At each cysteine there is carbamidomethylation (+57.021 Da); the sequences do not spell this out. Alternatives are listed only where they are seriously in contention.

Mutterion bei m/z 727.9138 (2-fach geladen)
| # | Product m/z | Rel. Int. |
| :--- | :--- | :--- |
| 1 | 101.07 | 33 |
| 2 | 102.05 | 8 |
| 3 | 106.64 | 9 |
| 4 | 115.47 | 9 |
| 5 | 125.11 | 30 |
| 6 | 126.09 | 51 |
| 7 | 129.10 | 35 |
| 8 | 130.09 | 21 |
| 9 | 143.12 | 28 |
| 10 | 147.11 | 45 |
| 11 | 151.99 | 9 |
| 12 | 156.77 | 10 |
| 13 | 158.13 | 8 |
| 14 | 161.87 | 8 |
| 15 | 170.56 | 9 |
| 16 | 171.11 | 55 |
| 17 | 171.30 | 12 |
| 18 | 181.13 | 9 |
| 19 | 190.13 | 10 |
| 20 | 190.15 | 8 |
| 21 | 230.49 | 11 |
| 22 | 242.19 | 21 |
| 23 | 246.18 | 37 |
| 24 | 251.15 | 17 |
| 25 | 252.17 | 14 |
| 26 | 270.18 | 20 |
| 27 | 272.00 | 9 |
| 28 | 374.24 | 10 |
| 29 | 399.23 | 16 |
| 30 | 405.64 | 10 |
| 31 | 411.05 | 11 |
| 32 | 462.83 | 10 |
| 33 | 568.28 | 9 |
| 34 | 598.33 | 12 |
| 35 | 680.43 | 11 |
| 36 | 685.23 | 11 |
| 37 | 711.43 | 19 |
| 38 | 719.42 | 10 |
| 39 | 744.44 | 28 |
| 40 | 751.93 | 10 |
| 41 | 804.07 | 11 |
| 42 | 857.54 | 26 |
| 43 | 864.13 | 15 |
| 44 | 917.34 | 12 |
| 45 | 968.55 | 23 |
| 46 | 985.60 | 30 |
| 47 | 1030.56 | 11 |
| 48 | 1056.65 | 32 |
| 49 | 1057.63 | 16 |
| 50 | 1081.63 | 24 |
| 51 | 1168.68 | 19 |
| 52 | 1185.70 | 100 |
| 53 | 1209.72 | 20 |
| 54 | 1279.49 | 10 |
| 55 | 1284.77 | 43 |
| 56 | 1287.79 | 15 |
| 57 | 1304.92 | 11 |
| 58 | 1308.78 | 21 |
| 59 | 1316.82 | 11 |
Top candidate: (+42.01)-KVEAQLQELQVK (confidence 0.99)
PTMs: acetylation on the N-terminus
Molecular formula: C64H111N17O21
Precursor error: -0.7 ppm
Intensity explained: 33%
Bond coverage: 7 of 11
Source protein: Myosin-9 (MYH9, P35579)
Location: 1249-1260
Precursor neutral mass: 1453.813 Da
Ion assignments: 101.07 immonium Q, 102.05 immonium E, 129.10 y1-H2O, 130.09 y1-NH3, 143.12 a1, 147.11 y1, 171.11 b1, 242.19 a2, 246.18 y2, 252.17 b2-H2O, 270.18 b2, 374.24 y3, 399.23 b3, 598.33 b5, 968.55 y8-NH3

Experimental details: The sample is from Homo sapiens. Protein cleavage by trypsin. Tandem mass spectra were obtained by HCD.